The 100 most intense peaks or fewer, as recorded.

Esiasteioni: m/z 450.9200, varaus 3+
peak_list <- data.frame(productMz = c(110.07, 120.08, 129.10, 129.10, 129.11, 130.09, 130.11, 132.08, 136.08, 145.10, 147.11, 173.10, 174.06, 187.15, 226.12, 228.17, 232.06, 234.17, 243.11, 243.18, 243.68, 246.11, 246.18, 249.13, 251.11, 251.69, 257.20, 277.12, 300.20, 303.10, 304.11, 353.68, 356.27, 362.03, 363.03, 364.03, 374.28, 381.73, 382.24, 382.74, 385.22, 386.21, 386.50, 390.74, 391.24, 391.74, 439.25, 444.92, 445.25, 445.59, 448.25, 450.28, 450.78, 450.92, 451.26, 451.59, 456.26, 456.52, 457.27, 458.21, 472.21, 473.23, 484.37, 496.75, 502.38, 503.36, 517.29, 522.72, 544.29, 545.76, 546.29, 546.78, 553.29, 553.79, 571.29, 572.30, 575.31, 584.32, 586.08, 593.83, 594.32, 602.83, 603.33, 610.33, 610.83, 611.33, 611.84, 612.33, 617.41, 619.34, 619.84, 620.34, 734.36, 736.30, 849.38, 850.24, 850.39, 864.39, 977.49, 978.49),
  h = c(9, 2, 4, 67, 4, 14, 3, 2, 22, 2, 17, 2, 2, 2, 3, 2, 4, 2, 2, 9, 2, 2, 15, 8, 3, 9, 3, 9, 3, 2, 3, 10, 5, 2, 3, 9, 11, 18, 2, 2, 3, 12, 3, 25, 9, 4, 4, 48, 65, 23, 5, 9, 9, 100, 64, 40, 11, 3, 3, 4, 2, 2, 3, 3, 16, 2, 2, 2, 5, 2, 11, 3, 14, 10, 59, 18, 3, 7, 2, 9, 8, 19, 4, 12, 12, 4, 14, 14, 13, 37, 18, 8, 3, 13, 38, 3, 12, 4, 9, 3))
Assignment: IARDDYDKKVK
Chance of being right: 0.99
Theoretical neutral mass: 1349.7303 Da | Bonds covered: 8 of 10 | From protein: UPF0561 protein C2orf68 (C2orf68, Q2NKX9) | Protein positions: 34-44 | Taxon: Homo sapiens | Order not fixed by the main ion series: A2-D4
Assignments: 450.92 precursor(3+), 129.10 y1-H2O, 445.25 precursor-H2O(3+) isotope, 451.26 precursor(3+) isotope, 571.29 b5, 444.92 precursor-H2O(3+), 451.59 precursor(3+) 2nd isotope, 849.38 b7, 619.34 y10(2+), 390.74 y6(2+), 445.59 precursor-H2O(3+) 2nd isotope, 136.08 immonium Y, 602.83 b10(2+), 619.84 y10(2+) isotope, 572.30 b5 isotope, 381.73 y6-H2O(2+), 147.11 y1, 502.38 y4, 246.18 y2, 130.09 y1-NH3, 553.29 b9(2+), 617.41 y5, 610.83 y10-H2O(2+) isotope, 610.33 y10-H2O(2+), 850.39 b7 isotope, 374.28 y3, 456.26 b4, 553.79 b9(2+) isotope, 593.83 b10-H2O(2+), 977.49 b8, 391.24 y6(2+) isotope, 251.69 y4(2+), 243.18 y4-NH3(2+), 620.34 y10(2+) 2nd isotope, 594.32 b10-H2O(2+) isotope, 448.25 y7(2+), 356.27 y3-H2O, 544.29 b9-H2O(2+), 439.25 y7-H2O(2+), 458.21 int. ARDD, 611.33 y10-H2O(2+) 2nd isotope, 391.74 y6(2+) 2nd isotope, 603.33 b10(2+) isotope, 978.49 b8 isotope, 457.27 b4 isotope, 130.11 y1-H2O isotope, 734.36 b6, 257.20 int. KK, 300.20 y5-H2O(2+), 484.37 y4-H2O, 228.17 y2-H2O, 382.24 y6-H2O(2+) isotope, 243.68 y4-NH3(2+) isotope

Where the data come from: Organism of origin: Homo sapiens. Which fragmentation method? HCD.